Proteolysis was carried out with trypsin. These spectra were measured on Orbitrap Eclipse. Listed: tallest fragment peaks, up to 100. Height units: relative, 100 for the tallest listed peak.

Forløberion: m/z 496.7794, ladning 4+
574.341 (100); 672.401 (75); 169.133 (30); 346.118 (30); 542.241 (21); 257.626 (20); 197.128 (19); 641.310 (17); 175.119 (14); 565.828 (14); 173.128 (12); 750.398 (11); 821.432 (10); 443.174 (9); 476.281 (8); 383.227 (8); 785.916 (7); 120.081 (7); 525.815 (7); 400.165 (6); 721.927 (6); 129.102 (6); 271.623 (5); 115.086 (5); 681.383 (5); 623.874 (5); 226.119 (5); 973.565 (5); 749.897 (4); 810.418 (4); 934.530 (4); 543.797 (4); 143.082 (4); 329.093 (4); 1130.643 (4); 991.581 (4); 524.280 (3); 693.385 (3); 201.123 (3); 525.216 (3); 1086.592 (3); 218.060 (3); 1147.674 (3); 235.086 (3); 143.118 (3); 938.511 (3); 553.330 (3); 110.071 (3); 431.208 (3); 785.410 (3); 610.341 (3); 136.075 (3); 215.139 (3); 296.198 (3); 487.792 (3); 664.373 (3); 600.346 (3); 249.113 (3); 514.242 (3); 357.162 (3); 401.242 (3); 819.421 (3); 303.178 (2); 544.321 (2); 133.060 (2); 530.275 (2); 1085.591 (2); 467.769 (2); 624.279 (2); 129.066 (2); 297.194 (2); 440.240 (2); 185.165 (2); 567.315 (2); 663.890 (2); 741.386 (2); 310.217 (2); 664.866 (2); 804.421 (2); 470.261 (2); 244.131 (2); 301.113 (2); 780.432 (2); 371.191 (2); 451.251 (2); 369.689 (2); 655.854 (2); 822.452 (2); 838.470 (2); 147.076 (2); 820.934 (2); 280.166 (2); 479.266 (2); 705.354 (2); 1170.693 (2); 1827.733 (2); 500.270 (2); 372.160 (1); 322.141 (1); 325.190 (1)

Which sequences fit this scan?
C[Carbamidomethyl]GQPVVPVPVIQEIHRR [almost certain]

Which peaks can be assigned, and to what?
{"110.071": "H immonium", "169.133": "internal PV-CO", "175.119": "y1", "197.128": "internal PV", "218.060": "b2", "226.119": "internal QP", "296.198": "internal PVV", "325.190": "internal QPV", "329.093": "b3-NH3", "346.118": "b3", "383.227": "y9+++", "443.174": "b4", "451.251": "y3-NH3", "467.769": "y7-NH3++", "470.261": "internal VIQE", "476.281": "y7++", "525.216": "b5-NH3", "525.815": "y8++", "542.241": "b5", "565.828": "y9-NH3++", "567.315": "internal PVIQE", "574.341": "y9++", "623.874": "y10++", "624.279": "b6-NH3", "641.310": "b6", "663.890": "y11-NH3++", "672.401": "y11++", "693.385": "y5-NH3", "721.927": "y12++", "819.421": "b8-H2O", "821.432": "y6-NH3", "838.470": "y6", "934.530": "y7-NH3", "1130.643": "y9-NH3", "1147.674": "y9"}
Probably mixed in: AATVAAGNELFKEALGHQR, charge 4, m/z 496.52; its peaks: b2 143.082, b3 244.131, y2 303.178, y3 440.240, y5 610.341, y6 681.383, y9 1085.591